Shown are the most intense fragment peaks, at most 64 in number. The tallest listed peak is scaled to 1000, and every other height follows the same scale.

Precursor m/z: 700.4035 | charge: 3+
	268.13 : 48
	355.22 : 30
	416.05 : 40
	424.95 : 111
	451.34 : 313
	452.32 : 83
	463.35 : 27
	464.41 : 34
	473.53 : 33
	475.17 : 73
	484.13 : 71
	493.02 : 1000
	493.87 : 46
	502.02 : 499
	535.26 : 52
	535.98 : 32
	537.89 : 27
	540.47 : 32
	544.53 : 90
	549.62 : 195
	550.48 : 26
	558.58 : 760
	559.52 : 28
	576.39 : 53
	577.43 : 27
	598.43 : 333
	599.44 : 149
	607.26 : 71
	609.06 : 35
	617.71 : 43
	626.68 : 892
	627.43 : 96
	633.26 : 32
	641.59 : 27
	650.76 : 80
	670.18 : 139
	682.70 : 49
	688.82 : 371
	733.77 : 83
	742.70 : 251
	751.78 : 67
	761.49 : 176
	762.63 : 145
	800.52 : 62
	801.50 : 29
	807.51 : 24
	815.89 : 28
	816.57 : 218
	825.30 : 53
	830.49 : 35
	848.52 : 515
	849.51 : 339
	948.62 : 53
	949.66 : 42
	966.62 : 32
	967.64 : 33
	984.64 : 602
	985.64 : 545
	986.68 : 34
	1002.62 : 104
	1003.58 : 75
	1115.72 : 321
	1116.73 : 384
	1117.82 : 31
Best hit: [TMTpro]-ASIGQSPGLPSTTFK[TMTpro], firm
Formula: C82[13C]14H157N19[15N]4O28; Mass error: -1.6 ppm; Share of listed intensity explained: 70%; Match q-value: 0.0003; Source protein: Regulation of nuclear pre-mRNA domain-containing protein 2 (RPRD2, Q5VT52); Species: Homo sapiens; Measured neutral mass: 2098.189 Da
Fragment assignments: 424.95 = b6++, 451.34 = y1, 452.32 = y1 13C, 463.35 = b2, 493.02 = y6++ or b8-H2O++, 502.02 = b8++, 549.62 = y7++ or b9-H2O++, 558.58 = b9++, 576.39 = b3, 577.43 = b3 13C, 598.43 = y2, 599.44 = y2 13C, 626.68 = y9++, 670.18 = y10++, 733.77 = y11++, 742.70 = b13-H2O++, 761.49 = b5, 800.52 = y4, 801.50 = y4 13C, 830.49 = b6-H2O, 848.52 = b6, 849.51 = b6 13C, 966.62 = y6-H2O, 984.64 = y6, 1002.62 = b8, 1003.58 = b8 13C, 1115.72 = b9

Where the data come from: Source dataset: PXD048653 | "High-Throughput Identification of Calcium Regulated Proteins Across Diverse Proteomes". The biological source of the sample is Homo sapiens. Proteins were cut into peptides with trypsin. Spectra from Orbitrap Eclipse, fragmentation method CID. Low-resolution MS/MS; allow 0.5 m/z on fragment masses.